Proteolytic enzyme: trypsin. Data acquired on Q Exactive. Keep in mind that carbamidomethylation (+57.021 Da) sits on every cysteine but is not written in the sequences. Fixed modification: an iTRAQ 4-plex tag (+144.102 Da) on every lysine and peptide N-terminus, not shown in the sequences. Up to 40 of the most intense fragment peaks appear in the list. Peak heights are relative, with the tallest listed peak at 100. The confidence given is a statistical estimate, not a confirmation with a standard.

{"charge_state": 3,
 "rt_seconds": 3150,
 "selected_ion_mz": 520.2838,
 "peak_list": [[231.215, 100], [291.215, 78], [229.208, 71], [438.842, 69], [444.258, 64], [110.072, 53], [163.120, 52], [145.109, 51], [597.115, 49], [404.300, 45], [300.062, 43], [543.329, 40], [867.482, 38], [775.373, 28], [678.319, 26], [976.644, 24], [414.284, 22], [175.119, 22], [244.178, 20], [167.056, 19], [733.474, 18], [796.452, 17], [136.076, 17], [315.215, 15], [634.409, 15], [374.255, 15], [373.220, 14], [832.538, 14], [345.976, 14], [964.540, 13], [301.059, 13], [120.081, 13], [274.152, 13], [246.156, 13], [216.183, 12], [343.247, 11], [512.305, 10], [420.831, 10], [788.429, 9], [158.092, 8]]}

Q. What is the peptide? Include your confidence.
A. EVAVIQPPEYNR
Confidence in the match: almost certain

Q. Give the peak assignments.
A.
136.08  imm Y
145.11  whole tag
158.09  y1-NH3+
175.12  y1+
246.16  a1+
274.15  b1+
373.22  b2+
444.26  b3+
543.33  b4+
678.32  y5+
775.37  y6+

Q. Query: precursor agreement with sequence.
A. By calculation the m/z is 520.2830, which means an error of +1.5 ppm.

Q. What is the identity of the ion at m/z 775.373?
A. m/z 775.373 is y6+: the last 6 residues (PPEYNR), charge 1+.